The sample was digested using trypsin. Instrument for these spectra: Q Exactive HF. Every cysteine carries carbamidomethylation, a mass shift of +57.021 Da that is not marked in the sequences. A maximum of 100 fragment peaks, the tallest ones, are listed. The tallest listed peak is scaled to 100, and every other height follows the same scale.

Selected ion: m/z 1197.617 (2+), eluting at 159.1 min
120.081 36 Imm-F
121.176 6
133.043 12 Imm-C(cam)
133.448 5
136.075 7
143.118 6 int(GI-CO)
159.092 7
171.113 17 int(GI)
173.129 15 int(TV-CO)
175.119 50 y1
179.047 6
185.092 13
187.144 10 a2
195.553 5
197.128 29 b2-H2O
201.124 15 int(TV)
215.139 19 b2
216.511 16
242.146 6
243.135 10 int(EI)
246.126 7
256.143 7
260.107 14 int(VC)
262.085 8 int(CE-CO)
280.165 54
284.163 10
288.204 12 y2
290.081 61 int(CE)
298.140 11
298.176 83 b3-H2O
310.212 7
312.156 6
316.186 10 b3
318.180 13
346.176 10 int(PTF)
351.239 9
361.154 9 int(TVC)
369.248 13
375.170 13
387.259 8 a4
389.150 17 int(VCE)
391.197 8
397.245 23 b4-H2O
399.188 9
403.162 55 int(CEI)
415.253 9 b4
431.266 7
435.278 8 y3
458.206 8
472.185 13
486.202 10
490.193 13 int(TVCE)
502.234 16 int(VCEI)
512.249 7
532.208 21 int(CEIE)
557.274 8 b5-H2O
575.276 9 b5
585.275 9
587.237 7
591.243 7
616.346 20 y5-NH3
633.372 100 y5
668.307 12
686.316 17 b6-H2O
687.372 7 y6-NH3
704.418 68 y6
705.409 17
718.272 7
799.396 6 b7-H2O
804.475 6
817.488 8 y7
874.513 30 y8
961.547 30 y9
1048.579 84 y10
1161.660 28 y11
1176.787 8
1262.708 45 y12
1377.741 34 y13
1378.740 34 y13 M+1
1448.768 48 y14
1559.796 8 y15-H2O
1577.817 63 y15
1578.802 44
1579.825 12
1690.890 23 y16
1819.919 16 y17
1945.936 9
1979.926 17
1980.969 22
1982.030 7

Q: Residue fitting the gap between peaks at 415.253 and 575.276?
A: The match is cysteine (C) with carbamidomethylation: gap 160.023, residue mass 160.031.

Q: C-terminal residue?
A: The residue is arginine (R).

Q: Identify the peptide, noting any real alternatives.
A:
#1 LTTVCEIEADTISSGIAPTFLR: very high

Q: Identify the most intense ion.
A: Ion y5 is the peak at m/z 633.372: the last 5 residues (PTFLR), charge 1+.

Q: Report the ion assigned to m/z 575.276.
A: m/z 575.276 represents b5, namely the first 5 residues (LTTVC), charge 1+.

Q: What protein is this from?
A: DNA-binding protein (PMI1846, B4EZT4, Proteus mirabilis), residues 40 to 61.

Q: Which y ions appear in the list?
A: y1, y2, y3, y5, y6, y7, y8, y9, y10, y11, y12, y13, y14, y15, y16 and y17.